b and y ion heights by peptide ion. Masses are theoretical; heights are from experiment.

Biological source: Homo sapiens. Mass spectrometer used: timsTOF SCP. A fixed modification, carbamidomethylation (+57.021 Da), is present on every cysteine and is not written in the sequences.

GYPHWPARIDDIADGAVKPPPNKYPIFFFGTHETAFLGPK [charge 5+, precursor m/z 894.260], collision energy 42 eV
1) mass=221.092; ab=599; label=b2+
2) mass=455.204; ab=393; label=b4+
3) mass=500.267; ab=686; label=y9++
4) mass=561.340; ab=806; label=y5+
5) mass=632.377; ab=699; label=y6+
6) mass=641.283; ab=473; label=b5+
7) mass=654.810; ab=713; label=b11++
8) mass=711.352; ab=393; label=b12++
9) mass=726.370; ab=146; label=y13++
10) mass=733.424; ab=140; label=y7+
11) mass=746.870; ab=440; label=b13++
12) mass=799.904; ab=440; label=y14++
13) mass=804.384; ab=999; label=b14++
14) mass=862.467; ab=513; label=y8+
15) mass=868.413; ab=613; label=b16++
16) mass=904.972; ab=819; label=y16++
17) mass=917.947; ab=633; label=b17++
18) mass=1304.663; ab=160; label=y12+

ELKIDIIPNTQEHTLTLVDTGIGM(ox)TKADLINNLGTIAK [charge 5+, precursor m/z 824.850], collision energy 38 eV
1) mass=301.697; ab=443; label=y6++
2) mass=331.234; ab=607; label=y3+
3) mass=356.716; ab=576; label=b6++
4) mass=371.229; ab=333; label=b3+
5) mass=415.740; ab=548; label=y8++
6) mass=432.282; ab=368; label=y4+
7) mass=461.784; ab=262; label=b8++
8) mass=472.282; ab=341; label=y9++
9) mass=484.313; ab=298; label=b4+
10) mass=489.303; ab=999; label=y5+
11) mass=518.805; ab=270; label=b9++
12) mass=599.340; ab=329; label=b5+
13) mass=602.387; ab=646; label=y6+
14) mass=712.424; ab=548; label=b6+
15) mass=716.430; ab=341; label=y7+
16) mass=736.428; ab=388; label=y14++
17) mass=816.933; ab=411; label=b14++
18) mass=825.508; ab=317; label=b7+
19) mass=830.473; ab=717; label=y8+
20) mass=943.557; ab=82; label=y9+
21) mass=980.541; ab=447; label=b17++
22) mass=1036.604; ab=168; label=b9+
23) mass=1056.641; ab=251; label=y10+
24) mass=1087.589; ab=270; label=b19++
25) mass=1171.668; ab=290; label=y11+
26) mass=1242.705; ab=172; label=y12+
27) mass=1370.800; ab=172; label=y13+

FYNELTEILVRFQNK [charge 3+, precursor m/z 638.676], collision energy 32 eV
1) mass=311.139; ab=553; label=b2+
2) mass=554.225; ab=958; label=b4+
3) mass=624.359; ab=999; label=y10++
4) mass=680.901; ab=809; label=y11++
5) mass=692.384; ab=793; label=y5+
6) mass=745.422; ab=768; label=y12++
7) mass=791.452; ab=413; label=y6+
8) mass=802.444; ab=917; label=y13++
9) mass=883.975; ab=908; label=y14++

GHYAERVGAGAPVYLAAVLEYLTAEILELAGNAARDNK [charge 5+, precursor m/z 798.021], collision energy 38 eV
1) mass=583.789; ab=999; label=b12++
2) mass=633.323; ab=353; label=b13++
3) mass=714.855; ab=681; label=b14++
4) mass=792.921; ab=419; label=y15++
5) mass=842.434; ab=454; label=b17++
6) mass=843.444; ab=459; label=y16++
7) mass=1029.544; ab=429; label=y10+
8) mass=1152.116; ab=383; label=y21++
9) mass=1223.153; ab=348; label=y23++

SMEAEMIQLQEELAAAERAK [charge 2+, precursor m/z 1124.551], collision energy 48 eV
1) mass=374.251; ab=875; label=y3+
2) mass=419.159; ab=999; label=b4+
3) mass=503.294; ab=238; label=y4+
4) mass=574.331; ab=856; label=y5+
5) mass=645.368; ab=86; label=y6+
6) mass=679.243; ab=885; label=b6+
7) mass=716.405; ab=666; label=y7+
8) mass=792.327; ab=409; label=b7+
9) mass=920.385; ab=580; label=b8+
10) mass=958.532; ab=580; label=y9+
11) mass=1033.469; ab=961; label=b9+
12) mass=1087.574; ab=86; label=y10+